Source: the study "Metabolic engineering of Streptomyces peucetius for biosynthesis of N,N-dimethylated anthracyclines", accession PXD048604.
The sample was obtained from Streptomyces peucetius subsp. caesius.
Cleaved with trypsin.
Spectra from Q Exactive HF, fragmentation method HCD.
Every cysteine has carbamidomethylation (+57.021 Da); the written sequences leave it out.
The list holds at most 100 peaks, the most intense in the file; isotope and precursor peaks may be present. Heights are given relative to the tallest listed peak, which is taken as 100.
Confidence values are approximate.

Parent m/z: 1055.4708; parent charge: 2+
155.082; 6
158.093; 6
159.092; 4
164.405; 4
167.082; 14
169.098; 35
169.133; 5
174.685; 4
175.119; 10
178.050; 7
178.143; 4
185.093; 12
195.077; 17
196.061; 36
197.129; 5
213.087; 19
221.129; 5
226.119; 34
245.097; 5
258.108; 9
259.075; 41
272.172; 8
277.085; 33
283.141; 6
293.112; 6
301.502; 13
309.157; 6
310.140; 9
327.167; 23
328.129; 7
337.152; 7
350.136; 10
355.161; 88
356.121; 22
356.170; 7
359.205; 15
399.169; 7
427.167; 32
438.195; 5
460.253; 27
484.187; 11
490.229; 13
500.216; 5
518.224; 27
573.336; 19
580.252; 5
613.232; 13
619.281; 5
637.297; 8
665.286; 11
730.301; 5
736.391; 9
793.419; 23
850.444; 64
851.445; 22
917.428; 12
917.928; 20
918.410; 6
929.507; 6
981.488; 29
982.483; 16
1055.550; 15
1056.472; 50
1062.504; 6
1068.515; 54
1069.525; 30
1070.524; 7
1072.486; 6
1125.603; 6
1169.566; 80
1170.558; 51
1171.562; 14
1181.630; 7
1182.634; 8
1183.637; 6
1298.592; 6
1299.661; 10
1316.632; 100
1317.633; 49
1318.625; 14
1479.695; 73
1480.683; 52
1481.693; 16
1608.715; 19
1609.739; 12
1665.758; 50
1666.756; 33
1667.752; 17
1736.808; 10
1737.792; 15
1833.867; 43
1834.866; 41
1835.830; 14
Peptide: EM[Oxidation]PAGEYFTSMGGYLTSRP
Estimated probability: 99%
Chemical formula: C92H136N22O31S2 | Precursor mass error: +4.1 ppm | Precursor neutral mass: 2108.927 Da | Order taken from the database: E1-M2, G5-E6, G13-Y14, R18-P19
Fragment ions: 169.10: int(PA), 213.09: b2-CH4SO, 226.12: int(PAG), 245.10: int(M[Oxidation]P), 258.11: int(AGE), 259.08: b2-H2O, 272.17: y2, 277.09: b2, 293.11: int(EY), 310.14: b3-CH4SO, 350.14: int(GEY), 355.16: int(PAGE), 359.21: y3, 427.17: b4-H2O, 460.25: y4, 484.19: b5-H2O, 518.22: int(PAGEY), 573.34: y5, 613.23: b6-H2O, 730.30: b7-CH4SO, 793.42: y7, 850.44: y8, 851.45: y8 M+1, 917.43: y17^2, 917.93: y17^2 M+1, 981.49: y9, 982.48: y9 M+1, 1068.52: y10, 1069.53: y10 M+1, 1070.52: y10 M+2, 1169.57: y11, 1316.63: y12, 1317.63: y12 M+1, 1479.70: y13, 1665.76: y15, 1666.76: y15 M+1, 1667.75: y15 M+2, 1736.81: y16, 1833.87: y17, 1834.87: y17 M+1